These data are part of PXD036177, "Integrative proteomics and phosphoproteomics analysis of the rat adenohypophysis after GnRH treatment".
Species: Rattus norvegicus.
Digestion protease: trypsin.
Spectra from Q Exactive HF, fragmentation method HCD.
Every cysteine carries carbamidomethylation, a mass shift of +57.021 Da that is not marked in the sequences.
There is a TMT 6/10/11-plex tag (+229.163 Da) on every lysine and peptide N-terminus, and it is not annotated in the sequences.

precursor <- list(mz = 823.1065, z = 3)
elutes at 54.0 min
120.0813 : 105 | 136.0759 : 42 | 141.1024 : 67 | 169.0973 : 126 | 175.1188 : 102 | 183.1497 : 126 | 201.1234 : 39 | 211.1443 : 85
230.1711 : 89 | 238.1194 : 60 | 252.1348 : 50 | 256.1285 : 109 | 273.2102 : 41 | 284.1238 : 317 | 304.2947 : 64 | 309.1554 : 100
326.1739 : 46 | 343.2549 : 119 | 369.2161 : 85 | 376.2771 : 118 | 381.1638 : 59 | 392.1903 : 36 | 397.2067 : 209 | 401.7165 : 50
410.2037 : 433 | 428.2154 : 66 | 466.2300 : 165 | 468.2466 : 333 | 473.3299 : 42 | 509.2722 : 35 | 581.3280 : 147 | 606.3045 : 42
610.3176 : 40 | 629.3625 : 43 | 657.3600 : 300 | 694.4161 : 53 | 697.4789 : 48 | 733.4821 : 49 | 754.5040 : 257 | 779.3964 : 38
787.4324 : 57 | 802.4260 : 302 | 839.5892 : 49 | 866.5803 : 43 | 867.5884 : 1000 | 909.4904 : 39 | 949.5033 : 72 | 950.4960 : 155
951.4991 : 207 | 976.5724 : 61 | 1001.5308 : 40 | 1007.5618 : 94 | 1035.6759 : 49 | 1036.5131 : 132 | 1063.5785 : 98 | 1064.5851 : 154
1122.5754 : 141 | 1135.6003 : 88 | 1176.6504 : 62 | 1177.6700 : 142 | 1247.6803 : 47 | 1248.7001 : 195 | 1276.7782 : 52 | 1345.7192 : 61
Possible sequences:
* LPGCPPGVDPIVSFPVALSCR - 0.99
Error: +0.4 ppm
Share of listed intensity explained: 29%
Residues the ladder does not order: P2-C4, P5-V8, P15-V16, A17-C20
Ions assigned: y7 at 802.43; b4 at 657.36; y11 at 1248.70; internal PPGVD at 466.23; b9 at 1122.58; y9 at 1036.51; b1 at 343.25; immonium F at 120.08; y1 at 175.12; b8 at 1007.56; whole tag at 230.17; y10 at 1135.60; y8 at 949.50; y12 at 1345.72; internal PPG at 252.13; y7++ at 401.72; internal DPI at 326.17; a4 at 629.36; y5 at 606.30